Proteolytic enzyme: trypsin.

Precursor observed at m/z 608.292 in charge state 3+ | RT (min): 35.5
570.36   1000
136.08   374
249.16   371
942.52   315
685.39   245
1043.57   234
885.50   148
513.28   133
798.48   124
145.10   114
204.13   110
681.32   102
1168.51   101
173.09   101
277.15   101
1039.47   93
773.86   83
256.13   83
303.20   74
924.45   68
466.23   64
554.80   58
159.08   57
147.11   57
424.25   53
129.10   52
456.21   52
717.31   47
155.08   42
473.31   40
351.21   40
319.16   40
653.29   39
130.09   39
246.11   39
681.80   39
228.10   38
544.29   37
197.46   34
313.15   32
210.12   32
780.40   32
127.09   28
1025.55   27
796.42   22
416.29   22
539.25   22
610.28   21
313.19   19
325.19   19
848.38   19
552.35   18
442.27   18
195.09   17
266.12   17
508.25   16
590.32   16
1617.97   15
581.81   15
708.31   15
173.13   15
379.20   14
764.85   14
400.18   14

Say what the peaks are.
{"147.11": "y1 +K", "204.13": "y2 +G", "319.16": "y3 +D", "466.23": "y4 +F", "681.32": "y6 +SQ", "780.40": "y7 +V", "924.45": "y9 +GS", "1039.47": "y10 +D", "1168.51": "y11 +E", "653.29": "y12 2+ +H", "681.80": "y13 2+ +G", "717.31": "y14 2+ +A", "773.86": "y15 2+ +I", "277.15": "b2 +YI", "129.10": "y1-H2O", "130.09": "y1-NH3", "708.31": "y14-H2O 2+", "764.85": "y15-H2O 2+", "249.16": "a2", "266.12": "internal AGH", "136.08": "immonium Y"}

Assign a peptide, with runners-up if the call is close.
{"YIIAGHEDGSVSQFDGK": "firm, 99%"}

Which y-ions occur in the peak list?
y1, y2, y3, y4, y6, y7, y9, y10, y11, y12, y13, y14 and y15.

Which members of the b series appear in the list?
b2.